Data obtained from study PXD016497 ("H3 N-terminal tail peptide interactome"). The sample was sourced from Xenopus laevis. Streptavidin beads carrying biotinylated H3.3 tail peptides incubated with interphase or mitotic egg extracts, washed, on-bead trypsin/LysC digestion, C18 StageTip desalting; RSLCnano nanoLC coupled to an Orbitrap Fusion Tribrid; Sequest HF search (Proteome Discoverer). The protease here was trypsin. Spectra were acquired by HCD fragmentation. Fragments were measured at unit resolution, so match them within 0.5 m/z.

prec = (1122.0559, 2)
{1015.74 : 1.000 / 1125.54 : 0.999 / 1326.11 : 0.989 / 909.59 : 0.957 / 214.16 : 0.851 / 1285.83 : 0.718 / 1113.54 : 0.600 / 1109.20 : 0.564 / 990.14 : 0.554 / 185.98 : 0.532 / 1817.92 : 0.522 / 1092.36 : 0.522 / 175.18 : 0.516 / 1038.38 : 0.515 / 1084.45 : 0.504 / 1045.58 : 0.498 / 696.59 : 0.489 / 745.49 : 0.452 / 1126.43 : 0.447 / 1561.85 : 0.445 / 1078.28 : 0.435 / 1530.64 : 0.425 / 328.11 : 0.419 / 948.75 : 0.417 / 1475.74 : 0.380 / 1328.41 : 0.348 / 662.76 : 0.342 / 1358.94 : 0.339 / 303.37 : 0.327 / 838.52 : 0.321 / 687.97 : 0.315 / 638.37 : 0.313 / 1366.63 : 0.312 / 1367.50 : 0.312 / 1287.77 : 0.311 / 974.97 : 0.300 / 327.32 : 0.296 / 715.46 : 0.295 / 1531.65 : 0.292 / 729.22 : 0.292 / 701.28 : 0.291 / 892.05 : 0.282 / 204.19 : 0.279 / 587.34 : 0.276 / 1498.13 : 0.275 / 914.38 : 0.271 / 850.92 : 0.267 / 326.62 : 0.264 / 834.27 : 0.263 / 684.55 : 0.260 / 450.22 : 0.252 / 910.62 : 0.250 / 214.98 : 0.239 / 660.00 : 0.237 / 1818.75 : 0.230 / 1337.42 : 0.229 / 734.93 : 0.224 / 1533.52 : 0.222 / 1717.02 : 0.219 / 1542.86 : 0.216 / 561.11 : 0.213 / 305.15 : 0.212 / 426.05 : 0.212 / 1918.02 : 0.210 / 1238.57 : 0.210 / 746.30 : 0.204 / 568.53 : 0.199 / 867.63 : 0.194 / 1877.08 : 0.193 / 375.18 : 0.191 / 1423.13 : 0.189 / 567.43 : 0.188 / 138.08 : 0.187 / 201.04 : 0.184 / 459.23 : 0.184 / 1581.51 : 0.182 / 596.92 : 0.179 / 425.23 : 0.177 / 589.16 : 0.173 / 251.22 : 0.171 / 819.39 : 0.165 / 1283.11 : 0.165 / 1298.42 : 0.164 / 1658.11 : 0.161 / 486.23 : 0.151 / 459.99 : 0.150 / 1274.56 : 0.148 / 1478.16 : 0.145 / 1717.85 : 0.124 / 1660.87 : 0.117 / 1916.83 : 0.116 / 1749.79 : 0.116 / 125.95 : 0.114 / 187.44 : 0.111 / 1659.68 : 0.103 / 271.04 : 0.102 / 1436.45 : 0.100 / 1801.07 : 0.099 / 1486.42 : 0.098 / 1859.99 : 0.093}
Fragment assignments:
y1 +R: 175.18
y4 +GQV: 459.23
y5 +Q: 587.34
y6 +N: 701.28
y7 +H: 838.52
y9 +EA: 1038.38
y10 +S: 1125.54
y11 +L: 1238.57
y12^2 +E: 684.55
y13 +Y: 1530.64
y14 +E: 1659.68
y16 +TG: 1817.92
y17 +V: 1916.83
y18^2 +L: 1015.74
b2 +NV: 214.16
b3 +L: 327.32
b14: 1542.86
b6-17: 567.43
y8 or y16^2: 909.59
precursor-18^2: 1113.54
y10 isotope: 1126.43
y13 isotope: 1531.65
y14 isotope: 1660.87
y16 isotope: 1818.75
Best match: NVLVTGEYELSEAHNQGQVR 0.99
Calculated mass: 2242.0978 Da | Share of listed intensity explained: 32% | Stretches of unproven order: N1-V2, T5-G6, E12-A13, G17-V19